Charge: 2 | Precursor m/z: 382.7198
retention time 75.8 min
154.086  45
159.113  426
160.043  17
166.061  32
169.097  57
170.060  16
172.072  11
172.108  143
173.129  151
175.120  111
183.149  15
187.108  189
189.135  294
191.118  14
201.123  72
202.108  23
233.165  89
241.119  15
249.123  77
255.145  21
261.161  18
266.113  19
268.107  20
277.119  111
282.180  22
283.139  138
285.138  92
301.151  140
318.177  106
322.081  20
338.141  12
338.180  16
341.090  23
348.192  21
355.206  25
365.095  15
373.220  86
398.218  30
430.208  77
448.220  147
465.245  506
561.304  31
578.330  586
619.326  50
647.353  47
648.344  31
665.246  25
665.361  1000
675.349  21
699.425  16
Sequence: VSFVQGK
P(correct): 0.70
Other possibilities: something else (confidence 0.30)
Identified fragments:
159.11  a2
169.10  b2-18
187.11  b2
561.30  b5
578.33  y5
647.35  y6-18
648.34  y6-17
665.36  y6

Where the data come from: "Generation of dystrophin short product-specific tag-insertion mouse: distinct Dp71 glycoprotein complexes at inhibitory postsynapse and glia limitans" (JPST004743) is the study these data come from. The sample material stems from Mus musculus. The peptides result from digestion with trypsin. Peptides were fragmented with HCD and the spectra were recorded on Q Exactive.